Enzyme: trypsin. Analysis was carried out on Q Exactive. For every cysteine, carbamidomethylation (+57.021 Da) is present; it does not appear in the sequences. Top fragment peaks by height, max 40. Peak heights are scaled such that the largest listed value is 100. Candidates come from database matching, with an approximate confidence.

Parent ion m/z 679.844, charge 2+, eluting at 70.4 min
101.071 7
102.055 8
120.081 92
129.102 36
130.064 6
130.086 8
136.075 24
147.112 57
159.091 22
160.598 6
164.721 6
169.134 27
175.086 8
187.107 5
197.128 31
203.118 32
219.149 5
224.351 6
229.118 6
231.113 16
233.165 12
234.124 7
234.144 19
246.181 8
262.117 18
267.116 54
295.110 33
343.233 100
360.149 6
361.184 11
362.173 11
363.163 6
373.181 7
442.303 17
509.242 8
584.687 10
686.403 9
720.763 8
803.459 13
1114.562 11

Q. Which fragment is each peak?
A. 147.112 (y1 +K); 246.181 (y2 +V); 343.233 (y3 +P); 442.303 (y4 +V); 803.459 (y7 +VFD); 295.110 (b2 +M[+15.9949]F); 129.102 (y1-H2O); 130.086 (y1-NH3); 231.113 (b2-CH4SO); 267.116 (a2); 169.134 (internal VP-CO); 197.128 (internal VP); 234.124 (internal FN-CO); 262.117 (internal FN); 361.184 (internal NFV); 362.173 (internal VFD); 509.242 (internal FVFD); 120.081 (immonium F)

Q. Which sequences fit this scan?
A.
1. M[+15.9949]FNFVFDVPVK	almost certain

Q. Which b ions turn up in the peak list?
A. b2.

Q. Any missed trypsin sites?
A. Count: 0.